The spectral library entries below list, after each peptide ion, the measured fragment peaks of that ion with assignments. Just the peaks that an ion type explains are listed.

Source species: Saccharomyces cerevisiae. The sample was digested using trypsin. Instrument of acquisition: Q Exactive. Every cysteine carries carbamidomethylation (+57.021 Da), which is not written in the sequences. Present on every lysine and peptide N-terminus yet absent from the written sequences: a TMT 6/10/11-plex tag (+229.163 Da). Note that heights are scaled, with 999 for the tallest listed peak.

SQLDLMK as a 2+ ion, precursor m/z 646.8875
230.17=999 [intact tag]
289.21=112 [a1]
317.20=216 [b1]
376.28=481 [y1]
417.27=95 [a2]
427.25=42 [b2-H2O]
445.26=322 [b2]
507.32=259 [y2]
530.35=104 [a3]
558.35=133 [b3]
620.40=480 [y3]
637.88=61 [p-H2O++]
638.37=46 [p-NH3++]
673.37=949 [b4]
735.43=241 [y4]
758.46=53 [a5]
786.46=296 [b5]
848.51=144 [y5]
889.51=39 [a6]
917.50=202 [b6]
976.57=80 [y6]
P(correct): 99%

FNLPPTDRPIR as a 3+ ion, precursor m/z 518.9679
112.09=72 [immonium R-NH3]
120.08=502 [immonium F]
158.09=62 [y1-NH3]
175.12=344 [y1]
230.17=999 [intact tag]
271.18=143 [y4++]
377.24=138 [b1]
385.26=107 [y3]
476.27=105 [y8++]
491.28=474 [b2]
541.36=88 [y4]
576.37=154 [a3]
604.37=217 [b3]
740.41=83 [y6-NH3]
837.46=169 [y7-NH3]
934.51=100 [y8-NH3]
P(correct): 99%

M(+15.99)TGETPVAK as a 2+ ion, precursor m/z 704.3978
230.17=426 [intact tag]
376.28=179 [y1]
377.21=26 [b1]
414.26=37 [b2-CH4SO]
447.31=142 [y2]
471.28=28 [b3-CH4SO]
600.32=125 [b4-CH4SO]
643.44=293 [y4]
672.40=999 [p-CH4SO++]
701.37=123 [b5-CH4SO]
744.48=85 [y5]
897.49=65 [b7-CH4SO]
930.55=153 [y7]
968.53=47 [b8-CH4SO]
1031.60=63 [y8]
P(correct): 99%

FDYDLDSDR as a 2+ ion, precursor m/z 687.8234
120.08=72 [immonium F]
136.08=111 [immonium Y]
158.09=185 [y1-NH3]
175.12=706 [y1]
230.17=999 [intact tag]
273.12=84 [y2-NH3]
349.24=83 [a1]
377.18=442 [y3]
377.24=79 [b1]
492.27=282 [b2]
605.29=306 [y5]
655.33=80 [b3]
770.36=542 [b4]
883.38=196 [y7]
998.48=167 [b6]
P(correct): 99%

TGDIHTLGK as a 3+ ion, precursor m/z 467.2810
110.07=999 [immonium H]
223.16=24 [internal-IH-CO]
230.17=342 [intact tag]
251.15=25 [internal-IH]
368.20=57 [b5-H2O++]
376.28=215 [y1]
377.21=90 [b5++]
433.30=93 [y2]
503.27=224 [b3]
546.38=56 [y3]
616.35=81 [b4]
647.43=47 [y4]
753.41=39 [b5]
P(correct): 99%